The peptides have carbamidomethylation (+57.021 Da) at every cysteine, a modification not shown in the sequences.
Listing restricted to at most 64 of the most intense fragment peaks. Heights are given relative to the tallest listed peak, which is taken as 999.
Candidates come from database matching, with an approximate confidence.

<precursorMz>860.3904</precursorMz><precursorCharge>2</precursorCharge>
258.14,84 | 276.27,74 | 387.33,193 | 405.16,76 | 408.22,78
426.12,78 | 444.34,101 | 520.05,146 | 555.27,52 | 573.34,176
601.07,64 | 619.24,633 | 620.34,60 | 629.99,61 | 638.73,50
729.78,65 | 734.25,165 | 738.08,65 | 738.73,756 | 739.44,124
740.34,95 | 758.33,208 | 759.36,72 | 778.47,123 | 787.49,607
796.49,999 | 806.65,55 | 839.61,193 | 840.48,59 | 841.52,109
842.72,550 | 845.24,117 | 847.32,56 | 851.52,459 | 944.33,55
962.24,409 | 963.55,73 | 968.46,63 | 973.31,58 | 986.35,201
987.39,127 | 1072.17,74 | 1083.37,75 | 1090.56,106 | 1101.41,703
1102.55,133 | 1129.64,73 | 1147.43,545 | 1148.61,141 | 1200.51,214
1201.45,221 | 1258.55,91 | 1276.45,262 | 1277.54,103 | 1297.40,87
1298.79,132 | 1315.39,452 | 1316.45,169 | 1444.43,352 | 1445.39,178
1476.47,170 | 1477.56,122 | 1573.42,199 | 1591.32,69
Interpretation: KDAEEGKVEDVDEEK - 0.99
Mods: none
Theoretical neutral mass: 1718.7847 Da
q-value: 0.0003
Measured neutral mass: 1718.766 Da
Fragment annotation:
y14++	796.49
y13++	738.73
b10	1101.41
y5	619.24
b14++ or y14-H2O++	787.49
y10	1147.43
precursor-H2O++	851.52
b12	1315.39
y8	962.24
b13	1444.43
y11	1276.45
b11	1200.51
b7	758.33
b9	986.35
b14	1573.42
b13 iso1	1445.39
b5	573.34
y13	1476.47
b12 iso1	1316.45
y6	734.25
y4	520.05
y10 iso1	1148.61
b10 iso1	1102.55
b9 iso1	987.39
y13 iso1	1477.56
y7-H2O	845.24
y9	1090.56
y11 iso1	1277.54
b4	444.34
y11-H2O	1258.55
b12-H2O	1297.40
y2-H2O	258.14
b4-H2O	426.12
y3	405.16
b10-H2O	1083.37
y2	276.27
b7 iso1	759.36
y13-H2O++	729.78
y5-H2O	601.07
b9-H2O	968.46
y5 iso1	620.34
y8-H2O	944.33
b5-H2O	555.27
y11++	638.73

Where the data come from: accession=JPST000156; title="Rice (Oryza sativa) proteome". Source species: Oryza sativa. Tryptic digests of cultured rice cell proteins, optionally fractionated by SCX or IEF; nanoLC-MS/MS on an LTQ Orbitrap hybrid ion trap-orbitrap. Experimental condition: material: undifferentiated cultured cells; extract: tryptic digest; fraction: IEF fraction 1. The peptides result from digestion with trypsin. The mass spectrometer used for acquisition was LTQ Orbitrap. Fragment masses are of low resolution, good to about 0.5 m/z.